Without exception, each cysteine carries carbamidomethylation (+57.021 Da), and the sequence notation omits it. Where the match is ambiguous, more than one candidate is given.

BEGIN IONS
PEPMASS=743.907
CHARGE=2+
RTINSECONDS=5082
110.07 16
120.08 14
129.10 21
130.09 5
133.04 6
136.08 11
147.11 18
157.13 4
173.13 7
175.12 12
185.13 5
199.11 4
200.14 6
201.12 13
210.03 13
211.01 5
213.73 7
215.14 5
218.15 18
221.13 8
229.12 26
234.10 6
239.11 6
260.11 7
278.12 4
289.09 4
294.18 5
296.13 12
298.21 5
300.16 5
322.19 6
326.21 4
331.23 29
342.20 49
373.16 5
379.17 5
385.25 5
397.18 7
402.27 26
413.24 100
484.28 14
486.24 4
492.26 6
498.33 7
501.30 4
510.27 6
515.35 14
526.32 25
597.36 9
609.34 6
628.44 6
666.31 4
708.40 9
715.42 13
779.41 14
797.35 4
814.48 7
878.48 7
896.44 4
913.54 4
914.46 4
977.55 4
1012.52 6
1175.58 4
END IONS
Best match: GTHTLVVPM(+15.99)QLFK
Posterior probability: 99%
Modifications: oxidation on M9; Chemical formula: C68H111N17O18S; Protein match: Xaa-Pro dipeptidase (DPMN_175637, A0A9D4IG83); Protein positions: 13-25; Neutral mass: 1485.799 Da; Order not shown by the fragments: G1-H3, P8-L11
Ions assigned:
mz,ion
110.07,Imm-H
120.08,Imm-F
129.10,y(1)-H2O
130.09,y(1)-NH3
147.11,y(1)
278.12,b(3)-H2O
294.18,y(2)
296.13,b(3)
379.17,b(4)-H2O
397.18,b(4)
492.26,b(5)-H2O
510.27,b(5)
609.34,b(6)
708.40,b(7)
715.42,y(6)-CH4SO
779.41,y(6)
814.48,y(7)-CH4SO
878.48,y(7)
977.55,y(8)

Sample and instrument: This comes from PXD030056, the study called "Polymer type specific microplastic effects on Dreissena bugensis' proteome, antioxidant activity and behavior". This sample is of Dreissena rostriformis bugensis origin. The sample: material: digestive gland. Cleaved with trypsin. What were the spectra measured on? Q Exactive HF-X.